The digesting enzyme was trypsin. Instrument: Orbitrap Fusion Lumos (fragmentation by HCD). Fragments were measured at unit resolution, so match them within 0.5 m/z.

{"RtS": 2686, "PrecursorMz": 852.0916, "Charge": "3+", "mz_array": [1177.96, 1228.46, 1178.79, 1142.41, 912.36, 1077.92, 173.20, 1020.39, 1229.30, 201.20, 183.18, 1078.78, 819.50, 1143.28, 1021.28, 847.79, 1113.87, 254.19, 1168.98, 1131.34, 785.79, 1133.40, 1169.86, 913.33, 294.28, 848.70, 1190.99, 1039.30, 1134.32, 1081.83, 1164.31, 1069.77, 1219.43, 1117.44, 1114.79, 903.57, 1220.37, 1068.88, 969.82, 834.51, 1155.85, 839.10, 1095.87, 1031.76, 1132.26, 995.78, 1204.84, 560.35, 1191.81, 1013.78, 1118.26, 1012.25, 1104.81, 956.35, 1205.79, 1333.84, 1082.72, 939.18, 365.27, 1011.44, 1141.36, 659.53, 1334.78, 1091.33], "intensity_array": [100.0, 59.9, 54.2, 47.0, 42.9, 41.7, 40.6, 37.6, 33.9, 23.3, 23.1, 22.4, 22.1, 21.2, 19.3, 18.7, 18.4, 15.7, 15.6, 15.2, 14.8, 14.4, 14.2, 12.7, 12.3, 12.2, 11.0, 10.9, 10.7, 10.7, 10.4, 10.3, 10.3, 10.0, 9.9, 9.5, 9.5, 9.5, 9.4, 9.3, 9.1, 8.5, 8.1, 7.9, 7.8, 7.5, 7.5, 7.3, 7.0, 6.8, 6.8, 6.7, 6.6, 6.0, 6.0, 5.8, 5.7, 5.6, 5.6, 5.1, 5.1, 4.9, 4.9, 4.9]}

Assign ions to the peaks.
y2 = 294.28 | y3 = 365.27 | y12 = 1333.84 | y15++ = 847.79 | y16++ = 912.36 | y17++ = 969.82 | y18++ = 1020.39 | y19++ = 1077.92 | y20++ = 1142.41 | y21++ = 1177.96 | y22++ = 1228.46 | b2 = 201.20 | b19++ = 1039.30 | b20++ = 1095.87 | b21++ = 1131.34 | b22++ = 1204.84 | b3-H2O = 254.19 | a2 = 173.20 | b2-H2O or y3++ = 183.18 | y12 isotope = 1334.78

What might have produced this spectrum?
VTAEDTDEGFRPTSGRVEEIAFK, secure, 99%

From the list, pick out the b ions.
b2, b19, b20, b21 and b22.

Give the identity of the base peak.
The peak at m/z 1177.96 is y21++: the last 21 residues (AEDTDEGFRPTSGRVEEIAFK), charge 2+.

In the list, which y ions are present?
y2, y3, y12, y15, y16, y17, y18, y19, y20, y21 and y22.

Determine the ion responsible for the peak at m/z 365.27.
It is y3 at m/z 365.27: the last 3 residues (AFK), charge 1+.